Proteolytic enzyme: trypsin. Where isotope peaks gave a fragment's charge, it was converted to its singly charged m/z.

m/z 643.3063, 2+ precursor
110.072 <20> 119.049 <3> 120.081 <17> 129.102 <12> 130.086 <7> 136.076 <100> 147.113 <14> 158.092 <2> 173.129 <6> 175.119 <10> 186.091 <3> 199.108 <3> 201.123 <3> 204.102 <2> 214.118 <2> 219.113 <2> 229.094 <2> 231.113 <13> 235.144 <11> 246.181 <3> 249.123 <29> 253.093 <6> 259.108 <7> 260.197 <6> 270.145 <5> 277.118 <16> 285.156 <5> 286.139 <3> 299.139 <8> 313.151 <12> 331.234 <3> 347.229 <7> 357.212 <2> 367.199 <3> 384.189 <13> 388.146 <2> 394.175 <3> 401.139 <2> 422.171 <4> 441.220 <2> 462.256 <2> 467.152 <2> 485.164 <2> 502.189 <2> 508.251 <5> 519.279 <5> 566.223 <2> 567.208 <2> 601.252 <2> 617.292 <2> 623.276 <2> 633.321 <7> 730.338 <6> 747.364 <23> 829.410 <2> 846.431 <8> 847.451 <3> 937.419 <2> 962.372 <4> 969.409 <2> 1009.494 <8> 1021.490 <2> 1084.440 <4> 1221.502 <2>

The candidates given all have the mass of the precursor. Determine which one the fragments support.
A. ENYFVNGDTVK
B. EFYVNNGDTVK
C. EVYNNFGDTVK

The answer is B, EFYVNNGDTVK. b and y ions that find a matching peak: 6 for A, 10 for B and 5 for C.

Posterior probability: 0.99
Assigned peaks: immonium F at 120.081 | y1-H2O at 129.102 | y1-NH3 at 130.086 | immonium Y at 136.076 | y1 at 147.113 | TV-CO internal at 173.129 | TV internal at 201.123 | VN internal at 214.118 | NN internal at 229.094 | y2 at 246.181 | a2 at 249.123 | b2-H2O at 259.108 | b2 at 277.118 | y3 at 347.229 | NGDT internal at 388.146 | NNGD internal at 401.139 | b3-H2O at 422.171 | y4 at 462.256 | y5 at 519.279 | y6 at 633.321 | y7-NH3 at 730.338 | y7 at 747.364 | y8-NH3 at 829.410 | y8 at 846.431 | y9 at 1009.494